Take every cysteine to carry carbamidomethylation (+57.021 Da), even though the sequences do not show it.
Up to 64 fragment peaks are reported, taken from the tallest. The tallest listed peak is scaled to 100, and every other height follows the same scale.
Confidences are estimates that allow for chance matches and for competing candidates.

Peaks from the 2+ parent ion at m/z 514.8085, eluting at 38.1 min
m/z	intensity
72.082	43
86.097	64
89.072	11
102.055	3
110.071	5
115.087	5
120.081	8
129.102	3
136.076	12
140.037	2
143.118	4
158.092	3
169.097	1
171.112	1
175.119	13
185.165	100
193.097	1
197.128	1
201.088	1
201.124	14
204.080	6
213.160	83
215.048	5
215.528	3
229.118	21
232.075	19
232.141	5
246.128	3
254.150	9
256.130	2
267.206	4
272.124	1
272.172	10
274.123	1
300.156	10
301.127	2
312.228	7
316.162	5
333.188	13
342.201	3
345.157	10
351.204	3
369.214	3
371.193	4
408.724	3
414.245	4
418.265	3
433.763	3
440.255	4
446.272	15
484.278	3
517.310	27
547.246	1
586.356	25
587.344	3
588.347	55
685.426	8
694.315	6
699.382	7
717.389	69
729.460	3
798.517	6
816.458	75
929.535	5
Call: VLVEAAITGR, probability 0.99
Elemental formula: C45H81N13O14; Monoisotopic mass: 1027.6026 Da; Matched intensity: 76%; Bond coverage: 9 of 9; From protein: D-alanine--D-alanine ligase (ddlA, Q0RDM2); Protein positions: 223-232; Organism: Frankia alni; Measured neutral mass: 1027.602 Da; Residues whose order the peaks leave open: none
Labelled peaks:
- y1, 175.119
- y2, 232.141
- y3, 333.188
- y4, 446.272
- y5, 517.310
- y6, 588.347
- y7, 717.389
- y8, 816.458
- y9, 929.535
- b2, 213.160
- b3, 312.228
- y1-NH3, 158.092
- y3-NH3, 316.162
- y7-H2O, 699.382
- a2, 185.165
- EA internal, 201.088
- VE-CO internal, 201.124
- VE internal, 229.118
- EAA internal, 272.124
- VEA internal, 300.156
- LVE internal, 342.201
- VEAA internal, 371.193
- Imm-V, 72.082
- Imm-L/I, 86.097
- Imm-E, 102.055
Probable second peptide in the scan: ACLVPASLAK (2+), giving b2 232.075, b3 345.157, y4 418.265, y6 586.356, y7 685.426

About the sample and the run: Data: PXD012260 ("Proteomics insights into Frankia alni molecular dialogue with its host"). The sample material stems from Frankia alni ACN14a. The digest was prepared with trypsin. Instrument | Q Exactive.